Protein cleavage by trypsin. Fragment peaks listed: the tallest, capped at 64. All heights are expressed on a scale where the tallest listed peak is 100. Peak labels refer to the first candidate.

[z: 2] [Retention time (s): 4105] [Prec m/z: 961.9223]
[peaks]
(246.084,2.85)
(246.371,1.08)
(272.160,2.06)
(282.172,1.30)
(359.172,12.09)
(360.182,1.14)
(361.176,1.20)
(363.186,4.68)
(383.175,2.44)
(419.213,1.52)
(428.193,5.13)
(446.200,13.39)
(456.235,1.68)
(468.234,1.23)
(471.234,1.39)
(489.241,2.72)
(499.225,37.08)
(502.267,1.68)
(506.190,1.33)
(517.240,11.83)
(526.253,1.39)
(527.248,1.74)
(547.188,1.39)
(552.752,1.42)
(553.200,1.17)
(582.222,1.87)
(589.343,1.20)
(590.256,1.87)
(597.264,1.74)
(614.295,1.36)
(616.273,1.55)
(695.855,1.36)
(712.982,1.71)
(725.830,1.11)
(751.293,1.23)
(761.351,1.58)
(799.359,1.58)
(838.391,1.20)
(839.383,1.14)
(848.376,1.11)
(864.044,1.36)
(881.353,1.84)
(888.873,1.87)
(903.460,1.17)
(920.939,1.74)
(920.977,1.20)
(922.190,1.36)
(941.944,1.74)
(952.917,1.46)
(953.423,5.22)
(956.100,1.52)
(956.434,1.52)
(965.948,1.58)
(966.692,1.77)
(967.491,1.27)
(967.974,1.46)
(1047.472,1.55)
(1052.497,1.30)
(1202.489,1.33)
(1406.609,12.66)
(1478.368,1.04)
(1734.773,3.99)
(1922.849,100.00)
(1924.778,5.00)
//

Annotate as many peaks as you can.
1922.849 [precursor]; 499.225 [b5-H2O]; 446.200 [b4]; 1406.609 [y12]; 359.172 [b3]; 517.240 [b5]; 953.423 [precursor-NH3++]; 428.193 [b4-H2O]; 363.186 [y3]; 1734.773 [y16]; 272.160 [internal LSA]; 761.351 [b7]; 799.359 [y7]; 1047.472 [y9]; 952.917 [precursor-H2O++]; 526.253 [y4]; 614.295 [b6]; 839.383 [y15++]

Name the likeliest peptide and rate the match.
1. (cam)-MGLSAPFDTFTGDYESK (85%)
2. M(cam)GLSAPFDTFTGDYESK (5%)

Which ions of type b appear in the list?
b3, b4, b5, b6 and b7.

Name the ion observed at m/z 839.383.
The ion observed at m/z 839.383 is y15++. It represents the last 15 residues (LSAPFDTFTGDYESK), charge 2+.

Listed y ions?
y3, y4, y7, y9, y12, y15 and y16.